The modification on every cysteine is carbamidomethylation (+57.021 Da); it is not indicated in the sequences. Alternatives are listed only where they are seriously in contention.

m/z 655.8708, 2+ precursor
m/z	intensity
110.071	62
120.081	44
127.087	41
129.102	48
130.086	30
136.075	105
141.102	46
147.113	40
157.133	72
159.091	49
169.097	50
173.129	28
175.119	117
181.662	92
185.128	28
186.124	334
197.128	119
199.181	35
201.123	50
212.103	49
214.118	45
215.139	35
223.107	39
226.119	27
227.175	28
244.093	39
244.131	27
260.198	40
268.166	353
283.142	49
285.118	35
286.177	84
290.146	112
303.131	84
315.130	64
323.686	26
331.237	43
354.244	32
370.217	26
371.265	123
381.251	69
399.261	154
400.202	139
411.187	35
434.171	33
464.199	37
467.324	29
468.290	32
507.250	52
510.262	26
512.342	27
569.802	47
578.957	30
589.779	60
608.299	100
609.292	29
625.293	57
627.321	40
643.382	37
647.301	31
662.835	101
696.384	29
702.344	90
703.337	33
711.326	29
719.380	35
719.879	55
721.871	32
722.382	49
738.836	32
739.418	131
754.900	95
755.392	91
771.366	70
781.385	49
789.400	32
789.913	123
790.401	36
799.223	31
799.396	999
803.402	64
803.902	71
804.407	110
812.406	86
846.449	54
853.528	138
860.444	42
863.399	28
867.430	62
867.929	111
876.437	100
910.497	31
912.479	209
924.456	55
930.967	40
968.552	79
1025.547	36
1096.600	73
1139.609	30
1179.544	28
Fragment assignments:
175.12: y1
197.13: b2-H2O
215.14: b2
268.17: b3-H2O
286.18: b3
290.15: y2
371.27: a4
381.25: b4-H2O
399.26: b4
400.20: y7^2
512.34: b5
702.34: y6
781.39: y7-H2O
799.40: y7
912.48: y8
1096.60: y10
Sequence: LTAILPPVTDDR
Confidence: 0.99
Theoretical neutral mass: 1309.7242 Da | Error: +2.2 ppm | Share of listed intensity explained: 37% | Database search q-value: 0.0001 | Organism: Mycobacterium tuberculosis | Precursor neutral mass: 1309.727 Da | Stretches of unproven order: L1-T2, P7-D10

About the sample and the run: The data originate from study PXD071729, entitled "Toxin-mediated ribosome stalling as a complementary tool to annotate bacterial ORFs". Organism(s): Mycobacterium tuberculosis H37Rv. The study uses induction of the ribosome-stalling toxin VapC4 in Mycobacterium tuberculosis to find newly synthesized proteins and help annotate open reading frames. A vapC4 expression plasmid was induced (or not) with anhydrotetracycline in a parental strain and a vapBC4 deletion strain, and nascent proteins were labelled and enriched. Proteolytic enzyme: trypsin. Spectra were acquired on Orbitrap Eclipse.